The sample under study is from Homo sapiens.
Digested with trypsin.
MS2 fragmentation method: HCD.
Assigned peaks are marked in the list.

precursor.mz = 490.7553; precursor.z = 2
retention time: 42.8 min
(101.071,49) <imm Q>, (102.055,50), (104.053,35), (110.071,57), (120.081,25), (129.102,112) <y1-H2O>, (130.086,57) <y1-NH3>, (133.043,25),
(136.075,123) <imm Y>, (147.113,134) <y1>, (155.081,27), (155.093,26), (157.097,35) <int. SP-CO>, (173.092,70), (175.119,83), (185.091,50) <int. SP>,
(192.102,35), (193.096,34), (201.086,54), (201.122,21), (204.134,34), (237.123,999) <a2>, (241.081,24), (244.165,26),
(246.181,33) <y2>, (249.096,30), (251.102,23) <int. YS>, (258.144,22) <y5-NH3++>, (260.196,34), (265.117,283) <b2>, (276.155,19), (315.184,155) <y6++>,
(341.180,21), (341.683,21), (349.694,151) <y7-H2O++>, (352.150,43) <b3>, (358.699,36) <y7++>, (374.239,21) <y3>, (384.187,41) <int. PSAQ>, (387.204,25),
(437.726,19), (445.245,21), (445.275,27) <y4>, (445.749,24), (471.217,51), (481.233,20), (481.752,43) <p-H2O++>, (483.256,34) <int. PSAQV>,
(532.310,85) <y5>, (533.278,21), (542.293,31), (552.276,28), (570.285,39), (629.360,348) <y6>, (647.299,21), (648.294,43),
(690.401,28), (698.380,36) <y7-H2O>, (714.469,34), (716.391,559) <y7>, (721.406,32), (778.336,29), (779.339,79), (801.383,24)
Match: TYSPSAQVK
Reliability: high
Competing matches: none in contention
Mods: none
Calculated monoisotopic mass: 979.4975 Da
Precursor mass error: -1.4 ppm
Neutral mass: 979.496 Da